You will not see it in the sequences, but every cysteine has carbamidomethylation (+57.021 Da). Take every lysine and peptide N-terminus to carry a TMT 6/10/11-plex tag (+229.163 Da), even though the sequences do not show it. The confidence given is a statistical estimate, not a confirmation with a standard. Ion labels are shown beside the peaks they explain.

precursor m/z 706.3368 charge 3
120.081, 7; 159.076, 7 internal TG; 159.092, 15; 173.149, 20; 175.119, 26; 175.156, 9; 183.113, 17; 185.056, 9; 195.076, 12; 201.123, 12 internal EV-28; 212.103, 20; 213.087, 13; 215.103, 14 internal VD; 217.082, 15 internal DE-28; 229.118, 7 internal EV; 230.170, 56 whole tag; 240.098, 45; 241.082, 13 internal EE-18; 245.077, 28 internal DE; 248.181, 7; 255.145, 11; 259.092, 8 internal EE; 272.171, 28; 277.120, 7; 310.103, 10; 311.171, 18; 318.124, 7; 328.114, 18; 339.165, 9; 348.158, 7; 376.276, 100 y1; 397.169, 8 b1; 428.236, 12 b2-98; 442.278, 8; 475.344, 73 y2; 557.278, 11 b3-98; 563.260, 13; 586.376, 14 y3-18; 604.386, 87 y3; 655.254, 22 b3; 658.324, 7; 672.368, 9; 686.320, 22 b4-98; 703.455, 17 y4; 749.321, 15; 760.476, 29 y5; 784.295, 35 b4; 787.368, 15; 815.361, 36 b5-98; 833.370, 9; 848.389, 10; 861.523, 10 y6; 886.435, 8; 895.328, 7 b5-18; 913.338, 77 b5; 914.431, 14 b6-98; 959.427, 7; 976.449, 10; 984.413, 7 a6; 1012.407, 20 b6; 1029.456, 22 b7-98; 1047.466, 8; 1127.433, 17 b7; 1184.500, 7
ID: S(ph)EEEEVDETGVEVK - confident
Modified residues: phosphorylation on S1; Molecular formula: C80[13C]8H144N17[15N]2O38P; Share of listed intensity explained: 65%; Bond coverage: 12 of 13; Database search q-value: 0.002; Neutral mass: 2115.989 Da; Residues the ladder does not order: none

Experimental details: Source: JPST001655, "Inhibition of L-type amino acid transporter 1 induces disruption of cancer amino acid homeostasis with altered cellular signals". Derived from Homo sapiens. The sample: material: biliary tract cancer cells; strain: KKU-100; time: 15 min; extract: Fe(III)-IMAC phosphopeptide enrichment. Enzymatic digestion was performed using trypsin. MS/MS acquired on Q Exactive.